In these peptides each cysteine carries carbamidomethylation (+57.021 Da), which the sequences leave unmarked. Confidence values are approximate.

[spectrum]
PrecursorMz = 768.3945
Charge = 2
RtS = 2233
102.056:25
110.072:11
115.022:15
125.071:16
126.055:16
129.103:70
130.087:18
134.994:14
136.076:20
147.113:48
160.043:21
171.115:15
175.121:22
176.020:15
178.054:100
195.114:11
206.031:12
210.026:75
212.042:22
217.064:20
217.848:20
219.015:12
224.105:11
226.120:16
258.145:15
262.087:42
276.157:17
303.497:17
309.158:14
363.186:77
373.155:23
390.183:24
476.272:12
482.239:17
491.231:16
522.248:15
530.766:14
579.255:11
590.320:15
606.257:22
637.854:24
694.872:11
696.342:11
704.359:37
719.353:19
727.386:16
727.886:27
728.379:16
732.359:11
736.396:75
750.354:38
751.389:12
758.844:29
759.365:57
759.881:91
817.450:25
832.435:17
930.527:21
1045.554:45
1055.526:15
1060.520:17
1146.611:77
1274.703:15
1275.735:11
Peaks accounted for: Imm-E at 102.056, y1-H2O at 129.103, y1-NH3 at 130.087, y1 at 147.113, y2-H2O at 258.145, b2 at 262.087, y2 at 276.157, y3 at 363.186, b3-NH3 at 373.155, b3 at 390.183, y4 at 476.272, b4 at 491.231, b9-NH3^2+ at 522.248, b9^2+ at 530.766, y5 at 590.320, b5 at 606.257, y11^2+ at 637.854, y12^2+ at 694.872, y6 at 704.359, b6 at 719.353, parent-CH4SO^2+ at 736.396, parent-NH3^2+ at 759.881, y7 at 817.450, b7 at 832.435, y8 at 930.527, y9 at 1045.554, b9 at 1060.520, y10 at 1146.611, y11 at 1274.703
Peptide candidates:
1. M(+15.99)NKTDLINNISEK	very strong
Modified residues: oxidation on M1 | Chemical formula: C63H110N18O24S | Precursor error: +5.4 ppm | Bond coverage: 12 of 12 | Protein: HU family DNA-binding protein (KB449_30905, A0ABT6TRA5) | Position in protein: 1-13 | Order not fixed by the main ion series: none

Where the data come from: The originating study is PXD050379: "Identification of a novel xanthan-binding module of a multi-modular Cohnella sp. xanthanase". Sampled organism(s): Cohnella sp. Recorded for this sample: strain: 56 VKM B-36720; genome: JAZDQE000000000; material: culture supernatant (secretome); extract: in-gel tryptic digest. Proteolytic enzyme: trypsin. Acquisition: HCD on Q Exactive HF.